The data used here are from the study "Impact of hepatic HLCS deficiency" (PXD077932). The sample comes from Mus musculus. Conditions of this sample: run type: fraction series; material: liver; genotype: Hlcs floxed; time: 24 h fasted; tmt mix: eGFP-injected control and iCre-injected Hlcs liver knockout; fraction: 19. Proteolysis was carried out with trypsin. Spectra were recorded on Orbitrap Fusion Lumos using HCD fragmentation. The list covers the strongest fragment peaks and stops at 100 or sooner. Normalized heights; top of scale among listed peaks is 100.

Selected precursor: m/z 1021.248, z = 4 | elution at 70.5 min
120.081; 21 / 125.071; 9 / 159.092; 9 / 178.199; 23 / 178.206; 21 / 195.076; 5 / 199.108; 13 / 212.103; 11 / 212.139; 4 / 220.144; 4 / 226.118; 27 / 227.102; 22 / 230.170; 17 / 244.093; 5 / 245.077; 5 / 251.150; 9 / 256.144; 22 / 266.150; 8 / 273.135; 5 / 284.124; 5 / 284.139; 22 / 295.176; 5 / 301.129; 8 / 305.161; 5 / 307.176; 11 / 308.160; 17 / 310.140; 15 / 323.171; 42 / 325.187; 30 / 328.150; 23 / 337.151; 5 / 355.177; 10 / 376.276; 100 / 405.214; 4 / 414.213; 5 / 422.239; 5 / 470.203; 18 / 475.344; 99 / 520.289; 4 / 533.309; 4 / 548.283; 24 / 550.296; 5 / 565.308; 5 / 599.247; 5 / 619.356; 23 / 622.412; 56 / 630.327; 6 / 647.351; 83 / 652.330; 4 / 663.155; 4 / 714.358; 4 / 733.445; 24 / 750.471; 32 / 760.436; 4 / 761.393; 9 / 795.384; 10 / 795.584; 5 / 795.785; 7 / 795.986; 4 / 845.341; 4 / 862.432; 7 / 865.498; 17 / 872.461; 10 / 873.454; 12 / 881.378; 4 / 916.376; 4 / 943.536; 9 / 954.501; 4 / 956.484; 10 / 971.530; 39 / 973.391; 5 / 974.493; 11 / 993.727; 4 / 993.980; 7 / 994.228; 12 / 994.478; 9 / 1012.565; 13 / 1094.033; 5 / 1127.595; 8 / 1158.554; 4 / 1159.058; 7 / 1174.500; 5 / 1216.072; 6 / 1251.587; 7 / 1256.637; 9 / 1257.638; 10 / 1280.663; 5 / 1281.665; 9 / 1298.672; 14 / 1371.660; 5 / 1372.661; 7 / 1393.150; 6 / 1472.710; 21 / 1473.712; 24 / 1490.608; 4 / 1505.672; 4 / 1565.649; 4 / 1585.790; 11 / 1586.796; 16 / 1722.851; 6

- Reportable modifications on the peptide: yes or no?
  Yes, the peptide carries a TMT 6/10/11-plex tag on K34.

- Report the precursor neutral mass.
  In daltons, 4080.963, from (m/z − 1.00728) × 4.

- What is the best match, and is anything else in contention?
  1) NPLPPQPQVPETPWADEGGSVYHLTDEDFDQFVK(tmt) (prob. 99%)

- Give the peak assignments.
  imm(F) at 120.081; imm(W) at 159.092; b2-NH3 at 195.076; internal-TP at 199.108; b2 at 212.103; internal-PQ at 226.118; internal-PE at 227.102; tag ion at 230.170; internal-DQ at 244.093; internal-DE at 245.077; internal-HL at 251.150; internal-PW-CO at 256.144; internal-YH-CO at 273.135; internal-PW at 284.139; internal-YH at 301.129; b3-H2O at 307.176; b3-NH3 at 308.160; internal-PET-H2O at 310.140; internal-PPQ at 323.171; b3 at 325.187; internal-PET at 328.150; internal-PWA at 355.177; y1 at 376.276; b4-NH3 at 405.214; internal-YHL at 414.213; b4 at 422.239; internal-PWAD at 470.203; y2 at 475.344; internal-PLPPQ at 533.309; internal-PPQPQ at 548.283; internal-PQPQV at 550.296; internal-PWADE at 599.247; a6 at 619.356; y3 at 622.412; b6-NH3 at 630.327; b6 at 647.351; internal-PQVPET at 652.330; y4-NH3 at 733.445; y4 at 750.471; y5 at 865.498; b8 at 872.461; a9 at 943.536; b9-NH3 at 954.501; b9 at 971.530; y6 at 1012.565; y7 at 1127.595; y8 at 1256.637; y8 isotope at 1257.638; b12-H2O at 1280.663; b12 at 1298.672; y9 at 1371.660; y9 isotope at 1372.661; y10 at 1472.710; y10 isotope at 1473.712; y11 at 1585.790; y11 isotope at 1586.796; y12 at 1722.851

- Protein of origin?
  Protein disulfide-isomerase A5 (Pdia5, Q921X9), residues 256 to 289.

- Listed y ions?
  y1, y2, y3, y4, y5, y6, y7, y8, y9, y10, y11 and y12.

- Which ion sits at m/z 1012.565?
  m/z 1012.565 is y6: the last 6 residues (FDQFVK), charge 1+.

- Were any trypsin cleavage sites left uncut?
  No missed cleavages.